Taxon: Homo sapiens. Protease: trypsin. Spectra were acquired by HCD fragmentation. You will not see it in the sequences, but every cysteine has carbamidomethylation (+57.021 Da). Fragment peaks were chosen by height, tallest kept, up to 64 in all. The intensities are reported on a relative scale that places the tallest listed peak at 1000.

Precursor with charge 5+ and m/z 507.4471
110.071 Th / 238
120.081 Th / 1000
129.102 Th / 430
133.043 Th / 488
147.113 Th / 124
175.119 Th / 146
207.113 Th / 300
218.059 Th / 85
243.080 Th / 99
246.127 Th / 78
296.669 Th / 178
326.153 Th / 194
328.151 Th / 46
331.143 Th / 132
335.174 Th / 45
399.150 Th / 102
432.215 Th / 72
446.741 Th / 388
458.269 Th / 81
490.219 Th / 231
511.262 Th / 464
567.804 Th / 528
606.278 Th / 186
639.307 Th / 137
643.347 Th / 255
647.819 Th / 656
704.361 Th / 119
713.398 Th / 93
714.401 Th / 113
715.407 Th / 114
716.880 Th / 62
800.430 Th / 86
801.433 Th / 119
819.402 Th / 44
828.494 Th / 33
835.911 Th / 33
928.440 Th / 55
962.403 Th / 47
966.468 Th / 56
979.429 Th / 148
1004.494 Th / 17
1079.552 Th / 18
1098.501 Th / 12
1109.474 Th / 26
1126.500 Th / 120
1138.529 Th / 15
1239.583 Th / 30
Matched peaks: 175.119 (y1 +R), 296.669 (y4++ +FNR), 446.741 (y7++ +GKD), 511.262 (y8++ +E), 567.804 (y9++ +L), 647.819 (y10++ +C), 432.215 (y10+++), 704.361 (y11++ +L), 928.440 (y15++), 218.059 (b2 +CG), 331.143 (b3 +I), 979.429 (b9), 490.219 (b9++), 1126.500 (b10 +F), 1239.583 (b11 +L), 1004.494 (y8-NH3), 639.307 (y10-NH3++), 133.043 (a1), 1098.501 (a10), 399.150 (int(PGED)), 110.071 (imm. H), 120.081 (imm. F)
Possible sequences:
1. CGILHPGEDFLCLEGKDFNRR - 0.99
PTMs: only the fixed ones
Molecular formula: C109H169N33O33S2
Precursor mass error: -0.4 ppm
Matched intensity: 66%
Cleavages seen: 11 of 20
Protein match: Plasma membrane calcium-transporting ATPase 1 (ATP2B1, P20020)
Residues: 722-742
Species: Homo sapiens
Neutral mass: 2532.199 Da
Order taken from the database: C1-G2, L4-P6, G7-D9, G15-D17, F18-R20